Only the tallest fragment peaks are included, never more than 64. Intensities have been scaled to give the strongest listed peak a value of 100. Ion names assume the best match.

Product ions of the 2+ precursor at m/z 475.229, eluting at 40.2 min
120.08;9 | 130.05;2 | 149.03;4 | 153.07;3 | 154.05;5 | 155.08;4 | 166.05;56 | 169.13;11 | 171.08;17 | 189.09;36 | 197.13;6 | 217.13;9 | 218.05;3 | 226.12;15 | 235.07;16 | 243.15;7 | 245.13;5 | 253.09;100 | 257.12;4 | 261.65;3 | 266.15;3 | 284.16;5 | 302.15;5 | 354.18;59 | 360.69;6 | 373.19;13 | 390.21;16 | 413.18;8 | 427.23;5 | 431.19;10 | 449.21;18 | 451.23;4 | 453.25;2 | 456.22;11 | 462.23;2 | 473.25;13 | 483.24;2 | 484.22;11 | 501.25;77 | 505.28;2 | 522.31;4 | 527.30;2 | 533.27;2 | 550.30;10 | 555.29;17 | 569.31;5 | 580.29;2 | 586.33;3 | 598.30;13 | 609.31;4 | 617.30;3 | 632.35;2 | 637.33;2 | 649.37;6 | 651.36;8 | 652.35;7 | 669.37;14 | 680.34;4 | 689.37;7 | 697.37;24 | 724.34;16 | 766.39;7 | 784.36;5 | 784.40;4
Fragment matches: 166.05 y1, 253.09 y2, 449.21 y4, 245.13 b2, 302.15 b3, 373.19 b4, 501.25 b5, 598.30 b6, 697.37 b7, 784.40 b8, 189.09 y2-CH4SO, 235.07 y2-H2O, 431.19 y4-H2O, 784.36 y8-H2O, 483.24 b5-H2O, 484.22 b5-NH3, 580.29 b6-H2O, 680.34 b7-NH3, 766.39 b8-H2O, 217.13 a2, 473.25 a5, 669.37 a7, 155.08 internal PG, 169.13 internal PV-CO, 197.13 internal PV, 226.12 internal QP, 257.12 internal GAQ, 266.15 internal PVS-H2O, 284.16 internal PVS, 354.18 internal PGAQ, 451.23 internal PGAQP, 550.30 internal PGAQPV
Best match: FPGAQPVSM[Oxidation] [confident]
Modified residues: oxidation on M9; Formula: C42H64N10O13S; Monoisotopic mass: 948.4375 Da; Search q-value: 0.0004; Protein match: mRNA-capping enzyme (RNGTT, O60942); Measured neutral mass: 948.443 Da

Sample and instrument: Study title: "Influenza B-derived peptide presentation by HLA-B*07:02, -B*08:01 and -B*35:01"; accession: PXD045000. The biological source of the sample is Homo sapiens. The sample: strain: C1R.B*35:01; material: B-lymphoblastoid cells; genotype: transfected with HLA-B*35:01; treatment: uninfected; extract: HLA class I peptides immunopurified with W6/32 antibody; fraction: pool 5. Undigested sample; no protease applied. Spectra from Q Exactive.